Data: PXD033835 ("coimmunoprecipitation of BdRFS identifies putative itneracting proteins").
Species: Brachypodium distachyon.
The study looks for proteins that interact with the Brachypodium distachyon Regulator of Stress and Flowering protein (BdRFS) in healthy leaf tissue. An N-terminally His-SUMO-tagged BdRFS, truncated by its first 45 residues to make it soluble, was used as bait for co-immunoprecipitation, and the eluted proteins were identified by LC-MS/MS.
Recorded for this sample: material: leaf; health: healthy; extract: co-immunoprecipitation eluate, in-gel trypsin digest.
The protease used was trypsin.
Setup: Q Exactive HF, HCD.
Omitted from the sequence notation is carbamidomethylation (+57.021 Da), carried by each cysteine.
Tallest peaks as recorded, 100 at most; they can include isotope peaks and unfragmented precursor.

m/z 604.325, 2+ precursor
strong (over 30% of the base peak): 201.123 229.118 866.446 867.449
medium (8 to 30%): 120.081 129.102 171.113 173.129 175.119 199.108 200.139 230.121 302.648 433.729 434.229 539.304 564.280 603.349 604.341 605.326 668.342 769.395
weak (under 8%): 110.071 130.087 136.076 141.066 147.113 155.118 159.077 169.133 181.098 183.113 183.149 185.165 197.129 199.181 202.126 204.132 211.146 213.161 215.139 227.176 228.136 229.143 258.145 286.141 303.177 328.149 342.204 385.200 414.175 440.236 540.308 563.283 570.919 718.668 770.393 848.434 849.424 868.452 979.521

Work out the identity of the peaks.
y1 175.119
y2 303.177
y3 440.236
y4 539.304
y5 668.342
y6 769.395
y6 2+ 385.200
y7 866.446
y7 2+ 433.729
y8 979.521
b2 229.118
b3 342.204
y7-H2O 848.434
y7-NH3 849.424
a2 201.123
int PT-CO 171.113
int PT-H2O 181.098
int PT 199.108
int II-CO 199.181
int II 227.176
int PTE 328.149
int PTEVH 564.280
imm(H) 110.071
a2 13C 202.126
b2 13C 230.121
y7 2+ 13C 434.229
y4 13C 540.308
y6 13C 770.393
y7 13C 867.449
y7 13C2 868.452

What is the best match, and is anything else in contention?
- DIIPTEVHQR	99%

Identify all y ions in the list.
y1, y2, y3, y4, y5, y6, y7 and y8.

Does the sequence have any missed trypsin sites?
No.